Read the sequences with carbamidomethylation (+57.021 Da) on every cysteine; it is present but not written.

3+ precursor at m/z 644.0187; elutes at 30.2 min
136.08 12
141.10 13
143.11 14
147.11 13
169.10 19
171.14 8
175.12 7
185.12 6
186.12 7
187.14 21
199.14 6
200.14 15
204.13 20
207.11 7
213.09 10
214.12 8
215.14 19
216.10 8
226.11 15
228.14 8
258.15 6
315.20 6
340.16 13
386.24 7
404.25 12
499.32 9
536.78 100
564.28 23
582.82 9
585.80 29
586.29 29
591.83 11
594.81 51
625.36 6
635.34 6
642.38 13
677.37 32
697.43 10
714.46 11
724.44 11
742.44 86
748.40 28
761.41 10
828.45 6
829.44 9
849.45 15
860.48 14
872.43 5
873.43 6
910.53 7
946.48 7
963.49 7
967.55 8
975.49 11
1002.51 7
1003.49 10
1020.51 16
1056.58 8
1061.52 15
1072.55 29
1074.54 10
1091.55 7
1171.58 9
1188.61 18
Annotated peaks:
147.11,y1+
204.13,y2+
404.25,y4+
564.28,y5+
677.37,y6+
748.40,y7+
849.45,y8+
963.49,y9+
1020.51,y10+
1091.55,y11+
1188.61,y12+
594.81,y12++
315.20,b3+
386.24,b4+
499.32,b5+
742.44,b8+
910.53,b10+
967.55,b11+
591.83,b13++
1002.51,y10-H2O+
1003.49,y10-NH3+
1171.58,y12-NH3+
585.80,y12-H2O++
586.29,y12-NH3++
635.34,y13-H2O++
625.36,b7-H2O+
724.44,b8-H2O+
582.82,b13-H2O++
216.10,internal NT
258.15,internal SVA
340.16,internal PAGN
Sequence: KSVALSGVPAGNTALCTVGK
Confidence in the match: 99%
Alternative assignments: -
Elemental formula: C82H144N24O27S | Monoisotopic mass: 1929.0353 Da | Precursor mass error: -0.6 ppm | Explained intensity: 53% | Backbone bonds with an ion: 14 of 19 | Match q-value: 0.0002 | Source protein: 2-methylcitrate synthase (prpC, P31660) | Residues whose order the peaks leave open: K1-V3, S6-V8, T17-V18

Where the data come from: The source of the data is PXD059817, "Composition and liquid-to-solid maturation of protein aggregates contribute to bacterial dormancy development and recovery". The sample was sourced from Escherichia coli. Cells lysed by homogenizer and sonication; aggregate pellet washed with Triton X-100/deoxycholate, solubilized in 8 M urea, reduced, alkylated, trypsin digested, C18 cleaned; nano-LC C18 reverse phase, Q Exactive HF positive mode DDA top 10. Sample details: material: cells; extract: insoluble protein aggregates (detergent-washed pellet). The digest was prepared with trypsin. Data acquired on Q Exactive HF.